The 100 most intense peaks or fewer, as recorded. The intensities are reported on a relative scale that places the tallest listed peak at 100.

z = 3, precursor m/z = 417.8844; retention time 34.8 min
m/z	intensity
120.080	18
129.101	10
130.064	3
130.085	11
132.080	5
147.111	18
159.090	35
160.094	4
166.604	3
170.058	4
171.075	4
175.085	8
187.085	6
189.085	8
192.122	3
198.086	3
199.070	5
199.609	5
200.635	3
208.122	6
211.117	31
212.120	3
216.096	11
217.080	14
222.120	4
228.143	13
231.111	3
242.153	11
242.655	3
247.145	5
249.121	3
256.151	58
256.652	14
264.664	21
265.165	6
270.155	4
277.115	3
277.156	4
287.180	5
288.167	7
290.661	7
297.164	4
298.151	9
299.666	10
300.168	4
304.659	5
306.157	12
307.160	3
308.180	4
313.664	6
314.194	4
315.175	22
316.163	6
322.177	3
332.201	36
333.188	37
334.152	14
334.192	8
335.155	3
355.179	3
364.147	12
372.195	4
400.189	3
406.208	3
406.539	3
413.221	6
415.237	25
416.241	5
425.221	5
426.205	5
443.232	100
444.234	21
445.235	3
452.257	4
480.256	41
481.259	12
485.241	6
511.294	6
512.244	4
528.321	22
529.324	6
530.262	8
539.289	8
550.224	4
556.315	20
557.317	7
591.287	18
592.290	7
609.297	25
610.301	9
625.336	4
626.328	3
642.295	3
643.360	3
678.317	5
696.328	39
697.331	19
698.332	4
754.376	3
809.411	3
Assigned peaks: y1 147.11 | y2 333.19 | y3 480.26 | y4 609.30 | y5 696.33 | y6 809.41 | b2 228.14 | b3 315.18 | b4 443.23 | b4++ 222.12 | b5 556.32 | b6++ 322.18 | y1-H2O 129.10 | y1-NH3 130.09 | y2-NH3 316.16 | y4-H2O 591.29 | y5-H2O 678.32 | b2-NH3 211.12 | b3-H2O 297.16 | b3-NH3 298.15 | b4-H2O 425.22 | b4-NH3 426.21 | b5-NH3 539.29 | b6-H2O 625.34 | b6-NH3++ 313.66 | b7-H2O 754.38 | a3 287.18 | a4 415.24 | a5 528.32 | int SE-CO 189.09 | int SQ-H2O 198.09 | int SE-H2O 199.07 | int SQ 216.10 | int SE 217.08 | int EF-CO 249.12 | int EF 277.12 | int FW-CO 306.16 | int FW 334.15 | int SEF 364.15 | int RSQ 372.20 | int SEFW 550.22 | immonium F 120.08 | immonium W 159.09 | immonium W isotope 160.09 | b2-NH3 isotope 212.12 | int FW-CO isotope 307.16 | y2 isotope 334.19 | int FW isotope 335.16 | a4 isotope 416.24 | b4 isotope 444.23 | b4 2nd isotope 445.24 | y3 isotope 481.26 | a5 isotope 529.32 | b5 isotope 557.32 | y4-H2O isotope 592.29 | y4 isotope 610.30 | y5 isotope 697.33 | y5 2nd isotope 698.33
Proposed peptide: ARSQLSEFWK
Reliability: firm
Modifications: none
Elemental formula: C57H86N16O16
Monoisotopic mass: 1250.6408 Da
Protein: Cathepsin E (CTSE, P14091)
Protein positions: 38-47
Observed mass: 1250.631 Da
Order not shown by the fragments: A1-R2

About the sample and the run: Sample origin: Homo sapiens. Proteins were digested with trypsin. Fragmented using HCD.